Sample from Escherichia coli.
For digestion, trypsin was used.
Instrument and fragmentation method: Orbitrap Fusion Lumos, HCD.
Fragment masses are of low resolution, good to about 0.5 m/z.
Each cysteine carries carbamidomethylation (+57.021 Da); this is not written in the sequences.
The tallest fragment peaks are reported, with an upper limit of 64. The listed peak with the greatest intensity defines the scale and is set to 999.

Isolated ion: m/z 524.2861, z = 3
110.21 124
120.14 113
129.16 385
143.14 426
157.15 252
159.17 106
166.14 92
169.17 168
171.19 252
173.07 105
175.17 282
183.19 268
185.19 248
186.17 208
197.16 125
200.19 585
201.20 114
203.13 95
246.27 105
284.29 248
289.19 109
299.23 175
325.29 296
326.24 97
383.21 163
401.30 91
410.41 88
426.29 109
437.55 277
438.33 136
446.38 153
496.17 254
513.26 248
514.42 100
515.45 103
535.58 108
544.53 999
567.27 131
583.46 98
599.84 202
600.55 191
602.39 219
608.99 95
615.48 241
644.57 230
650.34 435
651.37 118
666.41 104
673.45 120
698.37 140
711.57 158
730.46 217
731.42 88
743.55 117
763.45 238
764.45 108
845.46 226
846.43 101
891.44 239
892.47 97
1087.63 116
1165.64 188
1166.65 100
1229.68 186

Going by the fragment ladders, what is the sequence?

The neutral mass calculated from the precursor m/z 524.2861 and charge 3+ is 1569.836 Da.

Beginning at water plus a proton (19.018), read the y ions from the C-terminus:
y1 175.17: +156.15 = R
y? 289.19: +114.02 = a mass that would fit N, or G + G
y? 426.29: +137.10 = H
y? 513.26: +86.97 = S
y? 650.34: +137.08 = H
y? 763.45: +113.11 = L/I
y? 891.44: +127.99 = K/Q
y? 1087.63: +196.19 = possibly P + V (order not shown)
From the last y ion up to MH+: 483.21 = an unresolved gap

The b series goes from the N-terminus, and its starting value is a proton (1.007):
b2 171.19: +170.18 = possibly A + V, or G + L/I (order not shown)
b3 284.29: +113.10 = L/I

b 284.29 plus y 1087.63 differs from the neutral mass plus two protons by 199.93 = possibly A + E, or L/I + S, or T + V (order not shown)

These steps get as far as [170.18 Da]L[199.93 Da][196.19 Da](K/Q)LHSH[114.02 Da]R, leaving the gaps open. L stands for leucine or isoleucine, which have the same mass.

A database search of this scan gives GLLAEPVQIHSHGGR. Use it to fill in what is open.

GL accounts for the 170.18 gap (calc. 170.106).
AE accounts for the 199.93 gap (calc. 200.080).
PV accounts for the 196.19 gap (calc. 196.121).
GG accounts for the 114.02 gap (calc. 114.043).
Whole peptide: calculated 1569.838 Da, measured 1569.836.

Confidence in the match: 0.99
Ion assignments: 544.53 y10++; 650.34 y6+; 143.14 a2+; 175.17 y1+; 496.17 y9++ or y5-NH3+; 157.15 y1-H2O+; 171.19 b2+; 513.26 y5+; 284.29 b3+; 891.44 y8+; 763.45 y7+; 644.57 y12++; 446.38 y8++; 110.21 immonium H; 651.37 y6+ M+1; 1087.63 y10+; 426.29 y4+; 289.19 y3+; 764.45 y7+ M+1; 514.42 y5+ M+1; 892.47 y8+ M+1; 608.99 y11++